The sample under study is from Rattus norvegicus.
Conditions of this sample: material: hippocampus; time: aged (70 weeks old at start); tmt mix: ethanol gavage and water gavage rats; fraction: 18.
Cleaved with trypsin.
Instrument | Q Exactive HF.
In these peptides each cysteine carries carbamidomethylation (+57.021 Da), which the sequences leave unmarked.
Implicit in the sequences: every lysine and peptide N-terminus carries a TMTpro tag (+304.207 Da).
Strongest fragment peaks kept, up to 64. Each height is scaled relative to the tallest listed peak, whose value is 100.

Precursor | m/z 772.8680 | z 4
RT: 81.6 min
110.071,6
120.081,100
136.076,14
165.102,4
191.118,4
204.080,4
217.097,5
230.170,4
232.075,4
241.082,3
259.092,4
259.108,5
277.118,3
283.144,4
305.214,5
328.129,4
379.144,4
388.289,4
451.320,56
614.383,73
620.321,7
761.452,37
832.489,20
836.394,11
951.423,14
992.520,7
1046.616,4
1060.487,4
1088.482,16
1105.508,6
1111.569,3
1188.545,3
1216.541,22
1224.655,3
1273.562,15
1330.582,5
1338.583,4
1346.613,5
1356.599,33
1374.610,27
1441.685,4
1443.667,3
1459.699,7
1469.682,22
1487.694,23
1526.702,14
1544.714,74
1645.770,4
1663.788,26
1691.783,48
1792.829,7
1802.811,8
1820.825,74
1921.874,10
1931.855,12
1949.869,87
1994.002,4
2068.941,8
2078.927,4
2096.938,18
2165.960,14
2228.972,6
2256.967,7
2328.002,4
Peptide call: EADTDDHQGTLGFEEFCAFYK (0.99)
Mods: only the fixed ones | Elemental formula: C125[13C]14H200N28[15N]4O45S | Backbone bonds with an ion: 17 of 20 | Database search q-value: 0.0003 | Taxon: Rattus norvegicus | Neutral mass: 3087.443 Da | Order not shown by the fragments: E1-D3, T4-D5
Annotated peaks:
| m/z | ion |
|---|---|
| 120.081 | immonium F |
| 1949.869 | b15 |
| 1544.714 | b12 |
| 1820.825 | b14 |
| 614.383 | y2 |
| 451.320 | y1 |
| 1691.783 | b13 |
| 761.452 | y3 |
| 1356.599 | b10-H2O |
| 1374.610 | b10 |
| 1663.788 | a13 |
| 1487.694 | b11 |
| 1216.541 | b8 |
| 1469.682 | b11-H2O |
| 832.489 | y4 |
| 2096.938 | b16 |
| 1088.482 | b7 |
| 1273.562 | b9 |
| 136.076 | immonium Y |
| 951.423 | b6 |
| 1526.702 | b12-H2O |
| 1931.855 | b15-H2O |
| 836.394 | b5 |
| 1921.874 | a15 |
| 1802.811 | b14-H2O |
| 2068.941 | a16 |
| 620.321 | b3 |
| 1459.699 | a11 |
| 992.520 | y5 |
| 1792.829 | a14 |
| 2256.967 | b17 |
| 2228.972 | a17 |
| 110.071 | immonium H |
| 305.214 | tag ion |
| 1346.613 | a10 |
| 259.108 | int(FE-H2O) |
| 259.092 | int(EE) |
| 379.144 | int(FCA) |
| 1060.487 | a7 |
| 2078.927 | b16-H2O |
| 204.080 | int(CA-CO) |
| 232.075 | int(CA) |
| 2328.002 | b18 |
| 241.082 | int(EE-H2O) |
| 277.118 | int(FE) |
| 1188.545 | a8 |